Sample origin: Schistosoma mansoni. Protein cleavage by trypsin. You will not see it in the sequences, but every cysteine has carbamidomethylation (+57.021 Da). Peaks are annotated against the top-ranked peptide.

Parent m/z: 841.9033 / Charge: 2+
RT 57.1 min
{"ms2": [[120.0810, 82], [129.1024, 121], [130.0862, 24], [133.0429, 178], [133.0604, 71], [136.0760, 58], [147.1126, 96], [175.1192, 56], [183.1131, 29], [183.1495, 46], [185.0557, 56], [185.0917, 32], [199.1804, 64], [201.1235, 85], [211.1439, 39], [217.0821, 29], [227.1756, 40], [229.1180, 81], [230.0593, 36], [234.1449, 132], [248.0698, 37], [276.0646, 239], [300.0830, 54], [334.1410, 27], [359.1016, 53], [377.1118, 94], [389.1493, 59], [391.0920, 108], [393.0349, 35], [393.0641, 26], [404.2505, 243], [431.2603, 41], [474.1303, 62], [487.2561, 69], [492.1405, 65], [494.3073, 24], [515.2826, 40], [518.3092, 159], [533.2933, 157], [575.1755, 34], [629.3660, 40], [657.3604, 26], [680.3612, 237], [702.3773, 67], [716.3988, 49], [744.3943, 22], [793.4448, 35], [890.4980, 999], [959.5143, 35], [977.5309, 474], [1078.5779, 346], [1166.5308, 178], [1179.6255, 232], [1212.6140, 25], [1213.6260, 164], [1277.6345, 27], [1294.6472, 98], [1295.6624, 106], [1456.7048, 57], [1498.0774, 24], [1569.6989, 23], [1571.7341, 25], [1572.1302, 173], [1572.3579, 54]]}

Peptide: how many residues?
The peptide has 15 residues.

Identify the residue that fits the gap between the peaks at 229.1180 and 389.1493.
gap=160.0313; residue=cysteine (C) with carbamidomethylation; residue mass=160.0306

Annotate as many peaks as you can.
147.1126 → y1 +K
234.1449 → y2 +S
404.2505 → y4 +GL
533.2933 → y5 +E
680.3612 → y6 +F
793.4448 → y7 +L
890.4980 → y8 +P
977.5309 → y9 +S
1078.5779 → y10 +T
1179.6255 → y11 +T
1294.6472 → y12 +D
1569.6989 → y14 +DC
229.1180 → b2 +ID
389.1493 → b3 +C
129.1024 → y1-H2O
130.0862 → y1-NH3
515.2826 → y5-H2O
959.5143 → y9-H2O
1277.6345 → y12-NH3
201.1235 → a2
183.1495 → int. PL-CO
185.0917 → int. SP
211.1439 → int. PL
217.0821 → int. DT
248.0698 → int. DC-CO
276.0646 → int. DC
334.1410 → int. FEG
359.1016 → int. CDT-H2O
377.1118 → int. CDT
391.0920 → int. DCD
487.2561 → int. PLFE
492.1405 → int. DCDT
657.3604 → int. PLFEGL
120.0810 → immonium F
133.0429 → immonium C(cam)

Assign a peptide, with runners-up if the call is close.
IDCDTTSPLFEGLSK
Estimated confidence: 0.99
Next best: none found

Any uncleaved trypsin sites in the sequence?
Zero.